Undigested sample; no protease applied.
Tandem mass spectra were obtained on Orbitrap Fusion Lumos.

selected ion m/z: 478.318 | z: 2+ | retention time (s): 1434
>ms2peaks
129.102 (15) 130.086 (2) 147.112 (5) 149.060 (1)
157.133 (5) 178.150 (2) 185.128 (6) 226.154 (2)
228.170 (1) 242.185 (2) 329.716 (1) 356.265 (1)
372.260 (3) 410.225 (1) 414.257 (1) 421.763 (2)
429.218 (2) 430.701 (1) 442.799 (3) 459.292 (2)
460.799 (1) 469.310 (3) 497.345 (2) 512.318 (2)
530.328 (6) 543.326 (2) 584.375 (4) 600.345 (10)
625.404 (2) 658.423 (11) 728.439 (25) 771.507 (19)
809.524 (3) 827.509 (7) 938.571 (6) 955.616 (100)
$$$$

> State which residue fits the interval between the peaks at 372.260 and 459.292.
Gap 87.032: serine (S), residue mass 87.032.

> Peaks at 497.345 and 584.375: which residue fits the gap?
Gap 87.030: serine (S), residue mass 87.032.

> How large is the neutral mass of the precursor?
954.621 Da, which is the difference m/z − 1.00728 multiplied by 2.

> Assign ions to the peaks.
y1 +K 147.112, y3 +PK 372.260, y4 +S 459.292, y5 +A 530.328, y6 +K 658.423, y6++ 329.716, y7 +L 771.507, y8++ +L 442.799, b2 +AL 185.128, b5 +LKA 497.345, b6 +S 584.375, b8 +PK 809.524, y1-H2O 129.102, y1-NH3 130.086, y5-H2O 512.318, a2 157.133, prec-H2O++ 469.310

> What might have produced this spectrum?
ALLKASPKK
P(correct): 0.99

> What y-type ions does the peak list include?
y1, y3, y4, y5, y6, y7 and y8.

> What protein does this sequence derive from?
Large ribosomal subunit protein eL14 (RPL14, P50914), residues 134 to 142.